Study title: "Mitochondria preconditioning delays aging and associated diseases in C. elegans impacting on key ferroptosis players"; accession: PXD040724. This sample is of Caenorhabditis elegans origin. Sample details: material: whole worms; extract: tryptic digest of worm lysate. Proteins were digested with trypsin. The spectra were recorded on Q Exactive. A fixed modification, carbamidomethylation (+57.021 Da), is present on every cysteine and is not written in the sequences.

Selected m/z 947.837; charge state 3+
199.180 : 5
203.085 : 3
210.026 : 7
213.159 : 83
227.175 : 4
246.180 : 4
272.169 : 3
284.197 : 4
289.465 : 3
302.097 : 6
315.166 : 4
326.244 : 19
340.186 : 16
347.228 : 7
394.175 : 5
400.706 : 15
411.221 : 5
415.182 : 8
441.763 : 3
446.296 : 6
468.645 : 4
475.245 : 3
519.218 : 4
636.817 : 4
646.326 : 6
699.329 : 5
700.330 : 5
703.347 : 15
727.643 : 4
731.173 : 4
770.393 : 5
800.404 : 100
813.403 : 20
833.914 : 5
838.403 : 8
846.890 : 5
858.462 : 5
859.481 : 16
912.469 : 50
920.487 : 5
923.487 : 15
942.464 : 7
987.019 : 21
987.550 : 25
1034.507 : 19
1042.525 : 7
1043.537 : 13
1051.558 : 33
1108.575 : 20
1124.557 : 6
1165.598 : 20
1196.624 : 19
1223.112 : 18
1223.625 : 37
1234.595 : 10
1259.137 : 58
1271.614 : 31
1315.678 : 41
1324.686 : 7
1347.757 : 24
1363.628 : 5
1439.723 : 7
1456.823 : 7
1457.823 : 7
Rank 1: VLIADDIEQECVDILKQNGIEVTVK, 99%
Modified residues: only the fixed ones | Calculated mass: 2840.4841 Da | Matched intensity: 31% | From protein: D-3-phosphoglycerate dehydrogenase (phdh-1, O17626) | Protein's organism: Caenorhabditis elegans | Measured neutral mass: 2840.489 Da | Order not fixed by the main ion series: V1-L2, D6-E8, Q9-E10, C11-V12, D13-K16, N18-E21, V24-K25
Peak identities:
199.180 : 5 <n/a>
203.085 : 3 <n/a>
210.026 : 7 <n/a>
213.159 : 83 <b2>
227.175 : 4 <n/a>
246.180 : 4 <y2>
272.169 : 3 <n/a>
284.197 : 4 <n/a>
289.465 : 3 <n/a>
302.097 : 6 <ADD internal>
315.166 : 4 <n/a>
326.244 : 19 <b3>
340.186 : 16 <n/a>
347.228 : 7 <y3>
394.175 : 5 <n/a>
400.706 : 15 <n/a>
411.221 : 5 <n/a>
415.182 : 8 <IADD internal>
441.763 : 3 <n/a>
446.296 : 6 <y4>
468.645 : 4 <n/a>
475.245 : 3 <n/a>
519.218 : 4 <n/a>
636.817 : 4 <n/a>
646.326 : 6 <n/a>
699.329 : 5 <n/a>
700.330 : 5 <n/a>
703.347 : 15 <n/a>
727.643 : 4 <n/a>
731.173 : 4 <n/a>
770.393 : 5 <n/a>
800.404 : 100 <n/a>
813.403 : 20 <n/a>
833.914 : 5 <n/a>
838.403 : 8 <n/a>
846.890 : 5 <n/a>
858.462 : 5 <y15^2>
859.481 : 16 <y8>
912.469 : 50 <n/a>
920.487 : 5 <n/a>
923.487 : 15 <n/a>
942.464 : 7 <n/a>
987.019 : 21 <y17^2>
987.550 : 25 <y9>
1034.507 : 19 <n/a>
1042.525 : 7 <y18-H2O^2>
1043.537 : 13 <n/a>
1051.558 : 33 <n/a>
1108.575 : 20 <n/a>
1124.557 : 6 <n/a>
1165.598 : 20 <y20^2>
1196.624 : 19 <n/a>
1223.112 : 18 <y21^2>
1223.625 : 37 <y21^2 M+1>
1234.595 : 10 <n/a>
1259.137 : 58 <n/a>
1271.614 : 31 <n/a>
1315.678 : 41 <n/a>
1324.686 : 7 <n/a>
1347.757 : 24 <n/a>
1363.628 : 5 <n/a>
1439.723 : 7 <n/a>
1456.823 : 7 <y13>
1457.823 : 7 <y13 M+1>
Likely co-fragmented peptide: AYWAAHIVPDFPLEAESFPGPNYPR (3+), giving y2 272.169, y5 646.326, y6 703.347, y7 800.404, b7 813.403, b8 912.469, y9 1034.507, b10 1124.557, b11 1271.614, y12 1363.628